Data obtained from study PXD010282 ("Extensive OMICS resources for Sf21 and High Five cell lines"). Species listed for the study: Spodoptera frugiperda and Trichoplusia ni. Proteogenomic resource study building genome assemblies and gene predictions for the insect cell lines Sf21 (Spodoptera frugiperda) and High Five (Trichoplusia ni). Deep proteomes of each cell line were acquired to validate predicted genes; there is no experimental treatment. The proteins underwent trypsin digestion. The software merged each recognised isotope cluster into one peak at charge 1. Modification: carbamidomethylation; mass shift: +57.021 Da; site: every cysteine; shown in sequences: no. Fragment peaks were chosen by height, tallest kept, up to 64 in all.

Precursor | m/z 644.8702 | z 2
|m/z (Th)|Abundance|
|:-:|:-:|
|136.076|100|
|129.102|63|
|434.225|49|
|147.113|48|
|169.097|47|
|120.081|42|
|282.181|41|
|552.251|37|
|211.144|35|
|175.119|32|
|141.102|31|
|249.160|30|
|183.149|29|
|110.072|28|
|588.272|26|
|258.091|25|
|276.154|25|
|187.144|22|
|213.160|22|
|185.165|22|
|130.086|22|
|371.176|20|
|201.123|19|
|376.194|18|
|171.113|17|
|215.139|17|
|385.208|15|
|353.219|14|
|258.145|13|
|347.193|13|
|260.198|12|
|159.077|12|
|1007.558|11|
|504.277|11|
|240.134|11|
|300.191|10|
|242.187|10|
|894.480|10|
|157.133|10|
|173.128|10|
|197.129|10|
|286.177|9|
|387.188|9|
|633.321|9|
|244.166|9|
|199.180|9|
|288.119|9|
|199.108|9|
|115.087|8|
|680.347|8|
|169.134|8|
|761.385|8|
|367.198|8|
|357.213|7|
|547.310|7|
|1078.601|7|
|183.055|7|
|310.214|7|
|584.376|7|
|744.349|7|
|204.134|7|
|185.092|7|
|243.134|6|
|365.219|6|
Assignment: LPALTLKPCLY
Match confidence: very likely
Next best: LPAITLKPCLY [long shot]
These differ only by I and L, which have the same mass.
Formula: C61H101N13O15S
Theoretical neutral mass: 1287.7261 Da
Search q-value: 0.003
Specificity: one end was not made by the enzyme
Annotated peaks (best match): {"136.076": "imm. Y", "183.149": "a2", "211.144": "b2", "282.181": "b3", "286.177": "internal-ALT", "371.176": "internal-PCL", "504.277": "y8(2+)", "552.251": "y4", "680.347": "y5", "894.480": "y7", "1007.558": "y8", "1078.601": "y9"}